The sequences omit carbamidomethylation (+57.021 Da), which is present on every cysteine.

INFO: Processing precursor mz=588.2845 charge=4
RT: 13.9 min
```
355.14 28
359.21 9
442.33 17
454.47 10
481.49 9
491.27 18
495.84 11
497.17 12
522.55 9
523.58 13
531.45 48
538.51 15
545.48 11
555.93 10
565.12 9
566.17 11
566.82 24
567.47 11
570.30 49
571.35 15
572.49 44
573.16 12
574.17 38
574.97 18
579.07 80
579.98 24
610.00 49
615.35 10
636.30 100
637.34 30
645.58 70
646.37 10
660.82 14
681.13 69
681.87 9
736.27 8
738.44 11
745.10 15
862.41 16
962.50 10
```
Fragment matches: 738.44 [y(8)], 962.50 [y(10) +SH], 574.17 [y(12)²⁺ +GK], 610.00 [y(13)²⁺ +A], 645.58 [y(14)²⁺ +A], 745.10 [y(16)²⁺ +QA], 497.17 [y(16)³⁺], 572.49 [y(18)³⁺ +PE], 660.82 [y(21)³⁺ +HGA], 565.12 [b(5)], 636.30 [b(6) +A], 862.41 [b(8) +PE], 495.84 [b(9)²⁺ +Q], 531.45 [b(10)²⁺ +A], 538.51 [b(16)³⁺], 454.47 [y(15)³⁺ or y(4)], 637.34 [b(6) M+1]
Shortlist:
* (ac)-AEQHGAPEQAAAGKSHGGLGGSYK (0.99)
Monoisotopic mass: 2349.1098 Da
Precursor error: -0.4 ppm
Explained intensity: 51%
Bonds covered: 10 of 23
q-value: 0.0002
Taxon: Mus musculus

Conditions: Species of origin: Mus musculus. The enzyme used for digestion was trypsin. The measurements were made on LTQ Orbitrap Velos. Fragment m/z values are accurate only to about 0.5.